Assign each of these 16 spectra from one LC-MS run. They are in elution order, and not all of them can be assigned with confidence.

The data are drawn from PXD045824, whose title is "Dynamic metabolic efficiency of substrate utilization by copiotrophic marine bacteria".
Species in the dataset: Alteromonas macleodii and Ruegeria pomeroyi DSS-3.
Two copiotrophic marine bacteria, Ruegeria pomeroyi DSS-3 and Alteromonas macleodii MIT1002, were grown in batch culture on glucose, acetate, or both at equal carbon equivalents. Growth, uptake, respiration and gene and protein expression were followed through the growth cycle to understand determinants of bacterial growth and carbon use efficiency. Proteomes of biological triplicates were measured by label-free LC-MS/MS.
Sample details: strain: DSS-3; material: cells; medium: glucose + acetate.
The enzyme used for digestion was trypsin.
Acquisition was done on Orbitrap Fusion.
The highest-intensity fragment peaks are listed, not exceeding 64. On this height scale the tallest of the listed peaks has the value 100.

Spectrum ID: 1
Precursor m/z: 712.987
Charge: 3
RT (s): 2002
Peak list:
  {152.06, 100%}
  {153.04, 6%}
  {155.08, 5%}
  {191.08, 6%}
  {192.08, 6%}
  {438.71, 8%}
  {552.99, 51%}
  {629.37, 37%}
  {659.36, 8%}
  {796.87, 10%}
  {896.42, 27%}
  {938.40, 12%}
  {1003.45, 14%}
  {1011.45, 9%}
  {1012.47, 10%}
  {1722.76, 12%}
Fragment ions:
* 938.40 = y8
* 1003.45 = y18^2
* 1011.45 = b18^2
* 191.08 = a2
Likeliest peptide: MSQAQSTRPPDHRENGDNP
Posterior probability: 0.60
Neutral mass: 2135.939 Da

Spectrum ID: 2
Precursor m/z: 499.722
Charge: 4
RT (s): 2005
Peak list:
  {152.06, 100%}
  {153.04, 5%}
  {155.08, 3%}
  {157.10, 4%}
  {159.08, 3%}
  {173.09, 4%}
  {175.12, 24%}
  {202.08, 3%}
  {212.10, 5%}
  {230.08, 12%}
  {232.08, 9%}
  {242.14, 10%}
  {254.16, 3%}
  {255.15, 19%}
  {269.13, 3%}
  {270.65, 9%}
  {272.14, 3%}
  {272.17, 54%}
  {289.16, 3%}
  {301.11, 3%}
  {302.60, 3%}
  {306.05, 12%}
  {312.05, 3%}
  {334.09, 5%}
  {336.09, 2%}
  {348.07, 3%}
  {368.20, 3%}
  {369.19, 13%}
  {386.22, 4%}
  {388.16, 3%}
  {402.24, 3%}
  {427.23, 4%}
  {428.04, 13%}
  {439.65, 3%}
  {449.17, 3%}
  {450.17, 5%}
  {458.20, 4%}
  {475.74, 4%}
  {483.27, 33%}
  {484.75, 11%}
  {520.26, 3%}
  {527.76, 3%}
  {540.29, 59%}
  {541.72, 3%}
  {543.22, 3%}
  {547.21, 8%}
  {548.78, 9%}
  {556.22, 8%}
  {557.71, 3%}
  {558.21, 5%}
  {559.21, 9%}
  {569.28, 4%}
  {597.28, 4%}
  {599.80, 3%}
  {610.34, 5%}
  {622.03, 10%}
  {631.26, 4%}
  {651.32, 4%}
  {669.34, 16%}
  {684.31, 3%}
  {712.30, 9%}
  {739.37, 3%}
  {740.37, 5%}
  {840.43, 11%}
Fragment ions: no ion series assigned
Likeliest peptide: none found
Neutral mass: 1994.859 Da

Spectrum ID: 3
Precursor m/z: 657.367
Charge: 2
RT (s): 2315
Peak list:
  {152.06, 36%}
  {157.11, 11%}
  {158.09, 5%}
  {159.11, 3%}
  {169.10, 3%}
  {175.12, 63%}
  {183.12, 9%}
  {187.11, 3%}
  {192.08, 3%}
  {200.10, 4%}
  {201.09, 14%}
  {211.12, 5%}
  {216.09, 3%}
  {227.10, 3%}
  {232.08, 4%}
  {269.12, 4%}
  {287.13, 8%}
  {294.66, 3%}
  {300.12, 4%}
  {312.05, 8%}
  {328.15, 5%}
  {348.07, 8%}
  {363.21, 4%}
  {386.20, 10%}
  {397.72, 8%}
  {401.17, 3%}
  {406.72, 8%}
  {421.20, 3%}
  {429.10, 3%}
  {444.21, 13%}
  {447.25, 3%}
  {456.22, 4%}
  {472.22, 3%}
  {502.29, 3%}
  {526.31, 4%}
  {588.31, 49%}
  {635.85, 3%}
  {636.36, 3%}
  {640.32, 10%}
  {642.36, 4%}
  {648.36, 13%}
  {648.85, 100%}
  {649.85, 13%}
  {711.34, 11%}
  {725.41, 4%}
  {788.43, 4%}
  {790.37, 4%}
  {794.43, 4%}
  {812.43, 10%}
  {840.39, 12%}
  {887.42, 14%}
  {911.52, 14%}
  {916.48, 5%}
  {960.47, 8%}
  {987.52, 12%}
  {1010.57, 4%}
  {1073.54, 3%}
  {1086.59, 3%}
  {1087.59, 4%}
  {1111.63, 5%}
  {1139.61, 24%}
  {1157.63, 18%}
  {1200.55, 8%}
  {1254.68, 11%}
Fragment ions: no ion series assigned
Likeliest peptide: unassigned
Neutral mass: 1312.719 Da

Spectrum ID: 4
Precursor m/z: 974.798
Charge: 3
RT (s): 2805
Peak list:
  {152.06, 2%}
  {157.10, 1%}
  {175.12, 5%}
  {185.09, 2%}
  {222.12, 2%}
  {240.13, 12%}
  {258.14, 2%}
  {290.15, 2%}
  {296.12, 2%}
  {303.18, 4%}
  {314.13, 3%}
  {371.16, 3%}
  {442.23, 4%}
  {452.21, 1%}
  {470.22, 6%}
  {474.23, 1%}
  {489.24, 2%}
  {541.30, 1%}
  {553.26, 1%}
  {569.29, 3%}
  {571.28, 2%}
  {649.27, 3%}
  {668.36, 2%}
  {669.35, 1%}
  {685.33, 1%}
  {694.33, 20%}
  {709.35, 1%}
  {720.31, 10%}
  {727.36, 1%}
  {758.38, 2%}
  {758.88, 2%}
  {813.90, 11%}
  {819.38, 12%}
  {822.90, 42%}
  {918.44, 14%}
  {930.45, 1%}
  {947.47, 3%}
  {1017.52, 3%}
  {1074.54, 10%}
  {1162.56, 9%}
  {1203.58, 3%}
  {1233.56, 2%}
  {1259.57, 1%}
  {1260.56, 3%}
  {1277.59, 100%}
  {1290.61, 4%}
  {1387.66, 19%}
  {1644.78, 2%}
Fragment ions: no ion series assigned
Likeliest peptide: none found
Neutral mass: 2921.372 Da

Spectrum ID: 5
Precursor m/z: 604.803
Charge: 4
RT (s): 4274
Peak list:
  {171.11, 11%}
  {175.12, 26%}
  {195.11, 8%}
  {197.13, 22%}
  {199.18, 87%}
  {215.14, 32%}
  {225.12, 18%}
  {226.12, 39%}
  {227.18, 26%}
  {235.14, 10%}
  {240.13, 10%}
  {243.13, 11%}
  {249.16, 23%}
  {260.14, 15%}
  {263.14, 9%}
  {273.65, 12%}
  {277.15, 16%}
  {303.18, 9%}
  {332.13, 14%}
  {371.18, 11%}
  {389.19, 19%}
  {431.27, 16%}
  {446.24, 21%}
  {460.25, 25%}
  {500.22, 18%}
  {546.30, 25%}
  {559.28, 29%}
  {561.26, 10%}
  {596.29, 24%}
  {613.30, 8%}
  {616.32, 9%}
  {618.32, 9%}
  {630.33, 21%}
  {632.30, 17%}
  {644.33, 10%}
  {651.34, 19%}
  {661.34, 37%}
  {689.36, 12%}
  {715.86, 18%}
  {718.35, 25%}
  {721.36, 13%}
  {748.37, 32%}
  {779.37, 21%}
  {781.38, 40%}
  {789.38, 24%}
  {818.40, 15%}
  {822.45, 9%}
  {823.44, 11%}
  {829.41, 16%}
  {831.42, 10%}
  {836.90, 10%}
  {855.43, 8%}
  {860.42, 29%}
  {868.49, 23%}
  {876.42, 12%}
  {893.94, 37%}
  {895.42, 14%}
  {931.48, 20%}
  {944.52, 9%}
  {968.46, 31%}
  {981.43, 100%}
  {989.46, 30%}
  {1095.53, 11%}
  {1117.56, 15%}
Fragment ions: no ion series assigned
Likeliest peptide: unknown
Neutral mass: 2415.183 Da
Part of the spectrum fits: IISDFADAAER (2+), giving y1 175.12, b2 227.18, y4 446.24, y5 561.26, y6 632.30, y7 779.37, y9 981.43

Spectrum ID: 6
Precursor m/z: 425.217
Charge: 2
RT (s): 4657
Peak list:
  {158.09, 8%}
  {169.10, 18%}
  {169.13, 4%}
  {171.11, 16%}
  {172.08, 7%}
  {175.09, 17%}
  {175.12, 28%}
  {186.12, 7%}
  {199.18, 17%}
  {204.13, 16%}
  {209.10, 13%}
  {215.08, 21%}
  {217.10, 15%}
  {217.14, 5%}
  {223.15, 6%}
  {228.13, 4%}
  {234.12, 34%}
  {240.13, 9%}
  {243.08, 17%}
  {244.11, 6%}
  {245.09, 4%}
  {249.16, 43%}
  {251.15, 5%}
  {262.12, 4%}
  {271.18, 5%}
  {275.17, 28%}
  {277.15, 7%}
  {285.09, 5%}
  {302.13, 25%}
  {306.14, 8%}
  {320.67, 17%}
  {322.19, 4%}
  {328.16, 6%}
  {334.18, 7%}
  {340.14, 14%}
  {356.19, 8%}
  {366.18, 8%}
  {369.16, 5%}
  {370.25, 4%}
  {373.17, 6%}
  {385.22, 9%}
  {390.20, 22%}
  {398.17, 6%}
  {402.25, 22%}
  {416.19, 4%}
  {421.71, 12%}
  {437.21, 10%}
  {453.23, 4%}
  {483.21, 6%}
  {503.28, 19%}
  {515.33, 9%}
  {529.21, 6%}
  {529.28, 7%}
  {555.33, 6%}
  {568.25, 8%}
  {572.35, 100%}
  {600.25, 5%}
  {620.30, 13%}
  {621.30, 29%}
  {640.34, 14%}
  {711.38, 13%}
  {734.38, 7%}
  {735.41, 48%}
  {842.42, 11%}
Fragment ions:
* 175.12 = y1
* 322.19 = y2
* 437.21 = y3
* 171.11 = b2
* 356.19 = b4
* 158.09 = y1-NH3
* 271.18 = a3
Likeliest peptide: AVQGGDFR
Posterior probability: 0.60
Neutral mass: 848.419 Da
Further peaks fit a co-eluting peptide: NFGIMAHIDAGK (3+), giving y2 204.13, b2 262.12, y3 275.17, y4 390.20, y5 503.28, y6 640.34, y7 711.38, y8 842.42

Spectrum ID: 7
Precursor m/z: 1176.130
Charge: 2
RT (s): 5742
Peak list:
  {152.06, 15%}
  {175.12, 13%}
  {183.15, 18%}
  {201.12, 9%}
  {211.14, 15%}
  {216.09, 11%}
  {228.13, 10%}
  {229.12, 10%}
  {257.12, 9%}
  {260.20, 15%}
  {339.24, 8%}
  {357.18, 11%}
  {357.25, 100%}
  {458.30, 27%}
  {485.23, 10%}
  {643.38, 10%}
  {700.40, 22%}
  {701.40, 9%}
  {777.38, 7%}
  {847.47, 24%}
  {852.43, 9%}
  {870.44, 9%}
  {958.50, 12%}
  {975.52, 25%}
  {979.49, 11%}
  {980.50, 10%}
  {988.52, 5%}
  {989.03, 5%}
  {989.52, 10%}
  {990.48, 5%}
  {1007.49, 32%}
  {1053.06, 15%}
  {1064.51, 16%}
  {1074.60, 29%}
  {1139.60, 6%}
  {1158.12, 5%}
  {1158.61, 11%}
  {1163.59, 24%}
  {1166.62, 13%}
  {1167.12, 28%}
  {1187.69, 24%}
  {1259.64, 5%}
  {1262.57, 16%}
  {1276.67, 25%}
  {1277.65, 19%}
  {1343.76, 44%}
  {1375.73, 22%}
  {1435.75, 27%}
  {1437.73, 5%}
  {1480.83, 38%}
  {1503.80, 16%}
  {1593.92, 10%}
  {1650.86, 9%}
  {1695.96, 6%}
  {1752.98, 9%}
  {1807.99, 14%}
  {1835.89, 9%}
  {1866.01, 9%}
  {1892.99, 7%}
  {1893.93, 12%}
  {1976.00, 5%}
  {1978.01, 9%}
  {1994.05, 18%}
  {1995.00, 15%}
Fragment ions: no ion series assigned
Likeliest peptide: unidentified
Neutral mass: 2350.245 Da
Part of the spectrum fits: VEQQNGTLHGVIVQFGGQTPLK (2+), giving b2 229.12, y2 260.20, b3 357.18, y3 357.25, y4 458.30, b4 485.23, y6 643.38, y8 847.47, b8 870.44, y9 975.52, b9 1007.49, b10 1064.51, y10 1074.60, b13 1375.73, y14 1480.83, b14 1503.80, y15 1593.92, b15 1650.86, y18 1866.01

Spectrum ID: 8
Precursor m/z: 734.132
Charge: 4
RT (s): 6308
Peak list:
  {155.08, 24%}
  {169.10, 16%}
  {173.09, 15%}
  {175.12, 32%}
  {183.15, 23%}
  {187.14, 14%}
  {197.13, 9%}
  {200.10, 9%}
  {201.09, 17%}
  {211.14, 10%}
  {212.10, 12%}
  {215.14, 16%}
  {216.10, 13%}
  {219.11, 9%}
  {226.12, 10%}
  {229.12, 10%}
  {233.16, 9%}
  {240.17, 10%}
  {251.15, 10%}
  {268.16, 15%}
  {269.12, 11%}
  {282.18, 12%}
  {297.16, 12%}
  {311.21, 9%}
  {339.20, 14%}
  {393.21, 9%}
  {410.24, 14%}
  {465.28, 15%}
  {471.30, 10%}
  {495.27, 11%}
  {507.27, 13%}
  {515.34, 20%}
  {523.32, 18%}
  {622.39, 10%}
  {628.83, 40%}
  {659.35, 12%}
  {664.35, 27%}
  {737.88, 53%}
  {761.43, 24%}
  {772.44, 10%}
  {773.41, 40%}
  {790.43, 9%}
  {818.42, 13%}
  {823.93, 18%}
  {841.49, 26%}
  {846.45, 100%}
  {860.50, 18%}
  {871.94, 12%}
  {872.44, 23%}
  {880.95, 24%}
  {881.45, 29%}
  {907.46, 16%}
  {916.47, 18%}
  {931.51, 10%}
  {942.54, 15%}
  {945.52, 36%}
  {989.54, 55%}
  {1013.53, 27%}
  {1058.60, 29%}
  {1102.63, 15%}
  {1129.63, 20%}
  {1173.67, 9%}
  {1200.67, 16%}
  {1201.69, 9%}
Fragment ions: no ion series assigned
Likeliest peptide: none found
Neutral mass: 2932.499 Da
Part of the spectrum fits: TLIHPAQVEIANTAFAPSEAEIDLARR (4+), giving y1 175.12, b2 215.14, b4 465.28, y4 515.34, b7 761.43, b8 860.50, b9 989.54, b10 1102.63, b11 1173.67

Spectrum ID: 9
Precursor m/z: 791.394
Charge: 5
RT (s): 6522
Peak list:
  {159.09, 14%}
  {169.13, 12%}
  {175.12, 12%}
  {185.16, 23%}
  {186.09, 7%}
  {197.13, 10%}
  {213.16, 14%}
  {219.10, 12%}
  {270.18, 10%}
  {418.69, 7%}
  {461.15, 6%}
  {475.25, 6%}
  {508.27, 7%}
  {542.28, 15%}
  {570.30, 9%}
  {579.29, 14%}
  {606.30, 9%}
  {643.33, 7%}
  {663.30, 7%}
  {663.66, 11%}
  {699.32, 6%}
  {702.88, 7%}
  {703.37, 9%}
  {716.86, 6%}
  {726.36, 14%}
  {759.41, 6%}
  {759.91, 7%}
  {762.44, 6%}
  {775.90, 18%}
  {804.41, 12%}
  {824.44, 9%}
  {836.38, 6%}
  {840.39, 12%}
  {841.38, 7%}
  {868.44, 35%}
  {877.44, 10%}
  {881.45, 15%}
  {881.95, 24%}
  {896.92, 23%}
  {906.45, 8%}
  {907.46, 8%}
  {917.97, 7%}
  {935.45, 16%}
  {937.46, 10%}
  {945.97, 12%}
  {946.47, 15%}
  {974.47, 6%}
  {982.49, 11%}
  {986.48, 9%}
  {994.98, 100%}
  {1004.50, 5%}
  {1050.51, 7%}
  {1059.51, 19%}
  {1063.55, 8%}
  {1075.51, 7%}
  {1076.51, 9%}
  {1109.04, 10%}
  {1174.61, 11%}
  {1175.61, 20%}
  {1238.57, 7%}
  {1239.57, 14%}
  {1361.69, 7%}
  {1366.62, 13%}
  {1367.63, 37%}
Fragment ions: no ion series assigned
Likeliest peptide: not identified
Neutral mass: 3951.934 Da

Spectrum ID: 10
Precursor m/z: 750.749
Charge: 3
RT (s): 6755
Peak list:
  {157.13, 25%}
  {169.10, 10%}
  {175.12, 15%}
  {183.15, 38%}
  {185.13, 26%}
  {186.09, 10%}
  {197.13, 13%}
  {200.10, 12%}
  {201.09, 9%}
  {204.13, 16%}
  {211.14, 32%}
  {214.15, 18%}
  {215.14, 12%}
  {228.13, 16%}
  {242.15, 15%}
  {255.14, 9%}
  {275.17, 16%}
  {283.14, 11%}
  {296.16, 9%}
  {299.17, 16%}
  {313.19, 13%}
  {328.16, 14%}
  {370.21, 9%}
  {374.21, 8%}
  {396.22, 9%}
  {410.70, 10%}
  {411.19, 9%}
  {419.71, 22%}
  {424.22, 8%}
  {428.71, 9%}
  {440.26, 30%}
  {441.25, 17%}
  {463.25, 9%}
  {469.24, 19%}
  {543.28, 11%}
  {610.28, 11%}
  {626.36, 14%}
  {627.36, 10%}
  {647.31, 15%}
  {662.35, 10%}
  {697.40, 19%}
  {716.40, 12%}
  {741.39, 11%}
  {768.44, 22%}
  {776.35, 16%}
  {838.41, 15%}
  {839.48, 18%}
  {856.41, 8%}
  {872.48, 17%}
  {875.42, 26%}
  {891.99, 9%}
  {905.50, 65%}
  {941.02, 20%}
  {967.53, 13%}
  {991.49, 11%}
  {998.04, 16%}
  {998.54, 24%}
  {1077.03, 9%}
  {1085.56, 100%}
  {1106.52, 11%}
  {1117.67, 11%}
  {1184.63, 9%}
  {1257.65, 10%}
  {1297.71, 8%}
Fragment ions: no ion series assigned
Likeliest peptide: no reliable match
Neutral mass: 2249.225 Da
Part of the spectrum fits: QALDAGAQTVLVPIVESADQAR (3+), giving y1 175.12, b2 200.10, b3 313.19, y3 374.21, y6 647.31, y7 776.35, b9 856.41, y8 875.42, y10 1085.56, y11 1184.63, y12 1297.71

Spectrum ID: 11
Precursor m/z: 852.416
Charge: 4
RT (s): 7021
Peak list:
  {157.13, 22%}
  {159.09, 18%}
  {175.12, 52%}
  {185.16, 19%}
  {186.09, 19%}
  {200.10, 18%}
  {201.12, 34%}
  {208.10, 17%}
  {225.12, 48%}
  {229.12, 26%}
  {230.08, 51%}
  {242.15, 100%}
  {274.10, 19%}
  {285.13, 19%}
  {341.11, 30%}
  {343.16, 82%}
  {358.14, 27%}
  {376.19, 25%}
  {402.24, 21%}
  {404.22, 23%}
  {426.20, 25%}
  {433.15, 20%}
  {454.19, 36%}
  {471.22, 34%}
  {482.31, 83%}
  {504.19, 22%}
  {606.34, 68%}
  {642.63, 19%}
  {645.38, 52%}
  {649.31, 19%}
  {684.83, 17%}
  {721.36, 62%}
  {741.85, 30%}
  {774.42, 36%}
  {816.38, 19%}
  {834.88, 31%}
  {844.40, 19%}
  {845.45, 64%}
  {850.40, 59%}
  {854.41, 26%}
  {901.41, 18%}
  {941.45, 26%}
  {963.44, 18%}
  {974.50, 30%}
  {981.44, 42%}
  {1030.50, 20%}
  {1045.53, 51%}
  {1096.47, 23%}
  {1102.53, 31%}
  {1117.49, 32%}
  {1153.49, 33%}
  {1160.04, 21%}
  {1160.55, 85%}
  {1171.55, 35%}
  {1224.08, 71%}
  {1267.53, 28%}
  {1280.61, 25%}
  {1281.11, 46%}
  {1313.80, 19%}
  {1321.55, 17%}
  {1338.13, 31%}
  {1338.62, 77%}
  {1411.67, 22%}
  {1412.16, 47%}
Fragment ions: no ion series assigned
Likeliest peptide: no peptide assigned
Neutral mass: 3405.635 Da
Part of the spectrum fits: IQNDLFDLGADLC(+57.02)RPEMEKDAEAEYPPLR (4+), giving y1 175.12, b2 242.15, b4 471.22, y4 482.31, y6 774.42, y7 845.45, y8 974.50, y9 1045.53

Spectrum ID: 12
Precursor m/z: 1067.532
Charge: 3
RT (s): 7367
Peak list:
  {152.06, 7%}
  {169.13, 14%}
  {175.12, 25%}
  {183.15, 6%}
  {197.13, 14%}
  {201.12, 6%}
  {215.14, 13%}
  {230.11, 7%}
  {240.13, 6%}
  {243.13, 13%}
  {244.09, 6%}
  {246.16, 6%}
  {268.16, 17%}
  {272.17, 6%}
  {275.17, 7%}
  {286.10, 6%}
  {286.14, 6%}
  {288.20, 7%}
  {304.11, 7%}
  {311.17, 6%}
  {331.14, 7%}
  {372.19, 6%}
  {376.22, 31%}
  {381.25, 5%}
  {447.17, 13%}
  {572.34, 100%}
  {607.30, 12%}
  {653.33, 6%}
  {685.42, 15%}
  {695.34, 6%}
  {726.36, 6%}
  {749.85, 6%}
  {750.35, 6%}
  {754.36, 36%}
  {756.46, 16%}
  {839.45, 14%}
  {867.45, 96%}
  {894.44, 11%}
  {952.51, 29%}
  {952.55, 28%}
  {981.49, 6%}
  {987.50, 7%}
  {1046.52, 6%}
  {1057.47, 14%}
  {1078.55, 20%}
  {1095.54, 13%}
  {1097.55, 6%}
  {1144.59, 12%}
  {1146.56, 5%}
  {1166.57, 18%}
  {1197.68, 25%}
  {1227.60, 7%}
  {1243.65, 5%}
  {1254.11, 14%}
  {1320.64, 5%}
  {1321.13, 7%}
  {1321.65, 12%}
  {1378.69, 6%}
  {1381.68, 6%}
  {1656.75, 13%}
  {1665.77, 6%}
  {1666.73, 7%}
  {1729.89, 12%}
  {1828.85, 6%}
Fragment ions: no ion series assigned
Likeliest peptide: no reliable match
Neutral mass: 3199.574 Da

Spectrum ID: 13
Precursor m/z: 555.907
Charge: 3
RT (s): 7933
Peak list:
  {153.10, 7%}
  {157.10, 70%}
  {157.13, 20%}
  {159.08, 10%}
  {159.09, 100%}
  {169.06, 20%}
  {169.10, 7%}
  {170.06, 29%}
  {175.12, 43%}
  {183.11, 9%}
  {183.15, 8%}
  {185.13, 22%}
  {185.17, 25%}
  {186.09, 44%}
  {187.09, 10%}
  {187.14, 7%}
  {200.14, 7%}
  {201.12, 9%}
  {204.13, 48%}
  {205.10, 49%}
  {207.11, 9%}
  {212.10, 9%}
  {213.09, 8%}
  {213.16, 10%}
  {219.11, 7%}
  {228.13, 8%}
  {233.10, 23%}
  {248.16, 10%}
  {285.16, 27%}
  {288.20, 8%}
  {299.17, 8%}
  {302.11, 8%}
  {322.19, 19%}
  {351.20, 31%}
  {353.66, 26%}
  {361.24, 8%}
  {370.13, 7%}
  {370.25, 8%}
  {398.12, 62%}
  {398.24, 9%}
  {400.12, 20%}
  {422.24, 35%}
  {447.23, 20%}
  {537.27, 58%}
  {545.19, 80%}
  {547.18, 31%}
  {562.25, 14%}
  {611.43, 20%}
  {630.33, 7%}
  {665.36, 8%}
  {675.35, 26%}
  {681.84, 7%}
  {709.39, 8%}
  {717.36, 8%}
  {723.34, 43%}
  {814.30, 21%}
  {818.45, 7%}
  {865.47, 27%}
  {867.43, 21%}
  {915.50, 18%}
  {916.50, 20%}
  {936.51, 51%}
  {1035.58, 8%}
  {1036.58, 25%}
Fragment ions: no ion series assigned
Likeliest peptide: not identified
Neutral mass: 1664.699 Da

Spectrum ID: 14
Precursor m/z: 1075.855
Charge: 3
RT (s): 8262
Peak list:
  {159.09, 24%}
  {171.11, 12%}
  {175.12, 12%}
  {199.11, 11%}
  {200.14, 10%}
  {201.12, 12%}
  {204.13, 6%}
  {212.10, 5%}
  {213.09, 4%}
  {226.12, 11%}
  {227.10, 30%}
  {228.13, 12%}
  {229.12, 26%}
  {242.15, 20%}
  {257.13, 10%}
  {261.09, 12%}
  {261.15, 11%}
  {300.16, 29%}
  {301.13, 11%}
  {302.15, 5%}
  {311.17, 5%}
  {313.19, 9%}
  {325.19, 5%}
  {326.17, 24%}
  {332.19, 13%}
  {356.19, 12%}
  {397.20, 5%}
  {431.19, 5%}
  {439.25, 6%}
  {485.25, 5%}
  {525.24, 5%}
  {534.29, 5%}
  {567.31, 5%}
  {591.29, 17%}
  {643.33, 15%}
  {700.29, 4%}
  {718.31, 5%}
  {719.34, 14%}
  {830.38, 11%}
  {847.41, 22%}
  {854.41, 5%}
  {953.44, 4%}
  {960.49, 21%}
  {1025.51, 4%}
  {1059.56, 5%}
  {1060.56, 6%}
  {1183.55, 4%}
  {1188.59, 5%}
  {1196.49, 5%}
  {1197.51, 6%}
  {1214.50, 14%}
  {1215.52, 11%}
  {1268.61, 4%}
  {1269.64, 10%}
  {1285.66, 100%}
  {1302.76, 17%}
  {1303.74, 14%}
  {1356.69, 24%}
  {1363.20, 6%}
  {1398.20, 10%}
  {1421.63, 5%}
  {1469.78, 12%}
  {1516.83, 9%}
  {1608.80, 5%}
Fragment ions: no ion series assigned
Likeliest peptide: no peptide assigned
Neutral mass: 3224.543 Da
Part of the spectrum fits: AVMETGEFDYAWNLQLAPEVIQQMQAGGK (3+), giving b2 171.11, y2 204.13, y3 261.15, b3 302.15, y4 332.19, b4 431.19, y6 591.29, y8 847.41, y10 1059.56, b11 1214.50, y12 1285.66, y13 1356.69, y14 1469.78

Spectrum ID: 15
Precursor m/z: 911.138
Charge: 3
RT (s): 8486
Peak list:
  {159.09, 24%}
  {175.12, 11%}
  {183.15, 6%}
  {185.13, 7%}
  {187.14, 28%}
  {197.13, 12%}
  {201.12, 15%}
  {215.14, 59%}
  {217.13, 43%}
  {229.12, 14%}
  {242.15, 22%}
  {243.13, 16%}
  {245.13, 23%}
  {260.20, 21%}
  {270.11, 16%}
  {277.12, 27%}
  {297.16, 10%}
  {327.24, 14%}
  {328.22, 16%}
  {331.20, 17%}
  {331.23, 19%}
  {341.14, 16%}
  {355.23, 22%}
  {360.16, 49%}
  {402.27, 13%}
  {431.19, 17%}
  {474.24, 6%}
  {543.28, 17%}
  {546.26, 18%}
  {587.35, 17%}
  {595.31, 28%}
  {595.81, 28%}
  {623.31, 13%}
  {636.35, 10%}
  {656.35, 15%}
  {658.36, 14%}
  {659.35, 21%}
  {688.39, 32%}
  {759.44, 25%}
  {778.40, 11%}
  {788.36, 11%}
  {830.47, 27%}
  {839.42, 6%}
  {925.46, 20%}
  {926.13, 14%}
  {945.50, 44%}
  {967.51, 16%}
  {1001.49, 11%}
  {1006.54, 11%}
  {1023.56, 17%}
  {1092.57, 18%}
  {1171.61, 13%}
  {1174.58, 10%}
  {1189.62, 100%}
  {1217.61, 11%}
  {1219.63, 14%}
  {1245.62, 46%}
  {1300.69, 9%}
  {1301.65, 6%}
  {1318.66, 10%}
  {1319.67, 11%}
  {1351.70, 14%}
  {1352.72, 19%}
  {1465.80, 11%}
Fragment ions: no ion series assigned
Likeliest peptide: not identified
Neutral mass: 2730.392 Da
Part of the spectrum fits: TLIWNGPLGAFELEPFDAATNAAALK (3+), giving b2 215.14, y2 260.20, b3 328.22, y3 331.23, y4 402.27, y6 587.35, y7 688.39, y9 830.47, y10 945.50, b10 1023.56, y11 1092.57, y12 1189.62, y13 1318.66

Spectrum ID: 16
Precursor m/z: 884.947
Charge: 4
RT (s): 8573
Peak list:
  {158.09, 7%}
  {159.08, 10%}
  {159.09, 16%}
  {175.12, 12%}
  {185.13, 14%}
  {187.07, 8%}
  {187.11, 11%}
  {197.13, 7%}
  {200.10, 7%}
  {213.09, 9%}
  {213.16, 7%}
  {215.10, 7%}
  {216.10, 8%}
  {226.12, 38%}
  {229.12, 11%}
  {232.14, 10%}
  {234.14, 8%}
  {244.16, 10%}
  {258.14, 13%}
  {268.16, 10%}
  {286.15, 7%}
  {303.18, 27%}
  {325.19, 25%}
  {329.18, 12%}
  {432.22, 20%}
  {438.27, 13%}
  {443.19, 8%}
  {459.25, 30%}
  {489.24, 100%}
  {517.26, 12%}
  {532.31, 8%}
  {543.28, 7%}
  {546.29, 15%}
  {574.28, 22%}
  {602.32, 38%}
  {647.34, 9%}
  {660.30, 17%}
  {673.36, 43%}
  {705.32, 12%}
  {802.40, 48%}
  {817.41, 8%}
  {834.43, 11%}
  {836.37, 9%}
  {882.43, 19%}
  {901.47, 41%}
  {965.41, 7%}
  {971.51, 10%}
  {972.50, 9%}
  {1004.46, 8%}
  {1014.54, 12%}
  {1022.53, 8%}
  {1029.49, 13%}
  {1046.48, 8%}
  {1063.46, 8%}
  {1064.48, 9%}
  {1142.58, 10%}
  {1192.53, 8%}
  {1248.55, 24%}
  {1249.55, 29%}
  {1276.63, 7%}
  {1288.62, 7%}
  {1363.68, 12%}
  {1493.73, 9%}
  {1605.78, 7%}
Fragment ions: no ion series assigned
Likeliest peptide: no peptide assigned
Neutral mass: 3535.759 Da
Part of the spectrum fits: LTAFVNSTPDFTAQPQVINGASDFLVEALGEAGR (4+), giving y1 175.12, y2 232.14, y3 303.18, y4 432.22, y5 489.24, b5 532.31, y6 602.32, y7 673.36, y8 802.40, y9 901.47, y13 1363.68, b14 1493.73, y16 1605.78